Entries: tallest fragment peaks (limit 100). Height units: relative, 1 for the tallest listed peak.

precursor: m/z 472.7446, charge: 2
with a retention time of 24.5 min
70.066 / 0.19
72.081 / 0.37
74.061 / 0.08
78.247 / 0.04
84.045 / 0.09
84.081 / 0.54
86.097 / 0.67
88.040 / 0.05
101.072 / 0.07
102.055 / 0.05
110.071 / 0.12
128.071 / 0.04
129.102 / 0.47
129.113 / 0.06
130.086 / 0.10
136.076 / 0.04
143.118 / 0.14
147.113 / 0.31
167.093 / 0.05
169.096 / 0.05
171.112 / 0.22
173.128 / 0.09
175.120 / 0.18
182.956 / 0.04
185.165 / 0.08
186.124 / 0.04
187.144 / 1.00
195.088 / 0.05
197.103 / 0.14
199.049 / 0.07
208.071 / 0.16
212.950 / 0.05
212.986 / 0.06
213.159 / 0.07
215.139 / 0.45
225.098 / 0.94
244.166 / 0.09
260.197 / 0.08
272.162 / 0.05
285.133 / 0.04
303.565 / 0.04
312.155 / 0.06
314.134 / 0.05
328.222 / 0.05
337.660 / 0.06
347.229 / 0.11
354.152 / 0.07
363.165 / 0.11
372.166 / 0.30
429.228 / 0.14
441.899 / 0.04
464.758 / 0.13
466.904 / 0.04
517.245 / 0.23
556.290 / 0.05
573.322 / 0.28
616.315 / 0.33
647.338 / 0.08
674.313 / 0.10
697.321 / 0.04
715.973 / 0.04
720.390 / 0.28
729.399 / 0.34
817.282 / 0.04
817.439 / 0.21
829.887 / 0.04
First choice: SHFPESLK
Confidence in the match: 0.99
Other possibilities: -
Modified residues: none; Elemental formula: C43H65N11O13; Cleavages seen: 6 of 7; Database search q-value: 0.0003; Protein match: Glycine N-acyltransferase-like protein (GLYATL3, E1BI09); Location: 19-26; Organism: Bos taurus; Measured neutral mass: 943.475 Da
Ions assigned: immonium P = 70.066, immonium E-H2O = 84.045, immonium K-NH3 = 84.081, immonium L/I = 86.097, immonium E = 102.055, immonium H = 110.071, y1-H2O = 129.102, y1-NH3 = 130.086, y1 = 147.113, a2 = 197.103, b2 = 225.098, y2 = 260.197, PES internal = 314.134, y3 = 347.229, b3-H2O = 354.152, b3 = 372.166, y7++ = 429.228, y5 = 573.322, y6 = 720.390
Another precursor seems to contribute: TLLVNNNR, charge 2, m/z 472.27; its peaks: y1 = 175.120, b2 = 215.139, b3 = 328.222, y4 = 517.245, y5 = 616.315, y6 = 729.399

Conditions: The sample was obtained from Bos taurus. Recorded for this sample: strain: German Holstein; material: kidney cortex and medulla; medium: total mixed ration, 15% crude protein. The peptides come from proteins digested with trypsin. The mass spectrometer used for acquisition was Q Exactive HF.